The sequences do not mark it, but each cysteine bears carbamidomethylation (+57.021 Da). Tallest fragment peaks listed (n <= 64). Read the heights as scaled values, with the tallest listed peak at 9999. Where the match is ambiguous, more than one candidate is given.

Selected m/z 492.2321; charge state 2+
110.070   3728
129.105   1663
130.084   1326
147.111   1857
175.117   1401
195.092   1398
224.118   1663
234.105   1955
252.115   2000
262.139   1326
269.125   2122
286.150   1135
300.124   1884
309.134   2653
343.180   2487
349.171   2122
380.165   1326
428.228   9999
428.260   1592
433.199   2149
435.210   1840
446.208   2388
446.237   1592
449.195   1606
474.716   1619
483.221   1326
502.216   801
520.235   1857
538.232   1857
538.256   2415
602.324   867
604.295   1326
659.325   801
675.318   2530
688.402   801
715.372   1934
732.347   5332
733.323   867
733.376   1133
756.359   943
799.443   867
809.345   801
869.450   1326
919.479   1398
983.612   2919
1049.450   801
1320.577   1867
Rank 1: GGHGAASPSDK
Reliability: 99%
Calculated mass: 982.4468 Da
Mass error: +2.9 ppm
Matched intensity: 38%
Bonds covered: 8 of 10
From protein: Cytoskeleton-associated protein 4 (Ckap4, Q8BMK4)
Residues: 11-21
Measured neutral mass: 982.450 Da
Residues the ladder does not order: A6-S7
Marked peaks:
  110.070 imm H
  130.084 y(1)-NH3
  147.111 y(1)
  224.118 a(3)
  262.139 y(2)
  309.134 b(4)
  349.171 y(3)
  380.165 b(5)
  433.199 b(6)-H2O
  435.210 y(9)^2
  483.221 p-H2O^2
  520.235 b(7)-H2O
  538.232 b(7)
  604.295 y(6)
  675.318 y(7)
  732.347 y(8)

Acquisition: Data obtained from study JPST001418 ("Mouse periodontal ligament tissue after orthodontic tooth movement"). Species sampled: Mus musculus. PFA-fixed, EDTA-decalcified cryosections, laser microdissection; SDS extraction, in-gel trypsin digestion; nanoLC C18 40-min gradient on TripleTOF 5600+, data-dependent acquisition, triplicate injections; Mascot search, spectral counting. Sample details: strain: C57BL/6J; material: periodontal ligament, distal side (tension); treatment: orthodontic tooth movement (Ni-Ti coil spring, 25 gf); time: 14 days. Digestion was done with trypsin. Which instrument? TripleTOF 5600.